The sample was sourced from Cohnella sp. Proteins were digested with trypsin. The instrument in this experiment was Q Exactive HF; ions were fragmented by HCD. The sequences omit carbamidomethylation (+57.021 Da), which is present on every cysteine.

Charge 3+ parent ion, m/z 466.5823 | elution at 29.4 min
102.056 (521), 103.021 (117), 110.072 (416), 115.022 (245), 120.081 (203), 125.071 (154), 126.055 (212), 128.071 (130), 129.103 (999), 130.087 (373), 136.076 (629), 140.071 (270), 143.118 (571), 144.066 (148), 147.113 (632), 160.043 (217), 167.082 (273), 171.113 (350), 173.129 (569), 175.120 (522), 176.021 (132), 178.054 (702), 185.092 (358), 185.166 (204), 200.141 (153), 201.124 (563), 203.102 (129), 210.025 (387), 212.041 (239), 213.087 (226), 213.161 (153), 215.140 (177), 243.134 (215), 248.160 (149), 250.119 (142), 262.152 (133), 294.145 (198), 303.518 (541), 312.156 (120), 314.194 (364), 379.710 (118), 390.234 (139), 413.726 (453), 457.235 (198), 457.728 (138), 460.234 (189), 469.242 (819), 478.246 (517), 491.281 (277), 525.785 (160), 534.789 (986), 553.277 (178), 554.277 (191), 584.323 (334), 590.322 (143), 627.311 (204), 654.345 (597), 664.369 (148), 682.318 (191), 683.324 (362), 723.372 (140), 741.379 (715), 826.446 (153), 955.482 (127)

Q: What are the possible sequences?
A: ETVLEAKDEVHK (99%)

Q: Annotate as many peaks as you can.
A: 147.11 y1 | 627.31 y5 | 826.45 y7 | 413.73 y7++ | 955.48 y8 | 478.25 y8++ | 534.79 y9++ | 584.32 y10++ | 129.10 y1-H2O | 130.09 y1-NH3 | 469.24 y8-H2O++ | 525.79 y9-H2O++ | 213.09 b2-H2O | 312.16 b3-H2O | 102.06 a1 | 203.10 a2 | 110.07 H immonium

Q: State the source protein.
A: Ribonuclease Y (rny, A0A3D9KKN5, Cohnella phaseoli), residues 58 to 69; number of other genes with the same peptide: 1.